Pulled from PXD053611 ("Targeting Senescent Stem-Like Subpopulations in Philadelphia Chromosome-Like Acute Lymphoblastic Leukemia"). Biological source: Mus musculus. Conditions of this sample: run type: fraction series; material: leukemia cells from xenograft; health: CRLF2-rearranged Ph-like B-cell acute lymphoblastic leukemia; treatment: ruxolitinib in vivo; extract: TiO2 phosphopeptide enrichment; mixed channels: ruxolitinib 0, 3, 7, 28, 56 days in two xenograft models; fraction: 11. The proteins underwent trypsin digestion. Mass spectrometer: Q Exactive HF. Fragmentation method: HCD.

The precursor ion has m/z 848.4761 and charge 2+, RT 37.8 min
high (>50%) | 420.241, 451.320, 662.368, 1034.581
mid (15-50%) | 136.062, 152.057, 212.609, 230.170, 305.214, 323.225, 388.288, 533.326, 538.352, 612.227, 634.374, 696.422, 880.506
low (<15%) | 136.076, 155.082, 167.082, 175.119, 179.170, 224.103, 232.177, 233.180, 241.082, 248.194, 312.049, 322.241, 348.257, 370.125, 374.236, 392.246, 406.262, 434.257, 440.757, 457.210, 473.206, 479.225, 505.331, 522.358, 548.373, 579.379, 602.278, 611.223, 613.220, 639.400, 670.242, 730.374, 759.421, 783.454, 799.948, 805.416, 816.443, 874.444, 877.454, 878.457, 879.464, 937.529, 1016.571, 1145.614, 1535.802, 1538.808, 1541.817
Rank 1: (tmtpro)-DLEPGPSGTSK(tmtpro)
Match confidence: 99%
Share of listed intensity explained: 56%
Cleavages seen: 10 of 10
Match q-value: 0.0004
Taxon: Mus musculus
Neutral mass: 1694.938 Da
Order not shown by the fragments: none
Identified fragments: b1 420.241, b3 662.368, y8 1034.581, y1 451.320, b2 533.326, whole tag 305.214, a3 634.374, y2 538.352, y6 880.506, y4 696.422, y7 937.529, y8-H2O 1016.571, y3 639.400, a2 505.331, b5 816.443, y5 783.454, internal PG 155.082, b4 759.421, y6^2 440.757, y9-H2O 1145.614, a1 392.246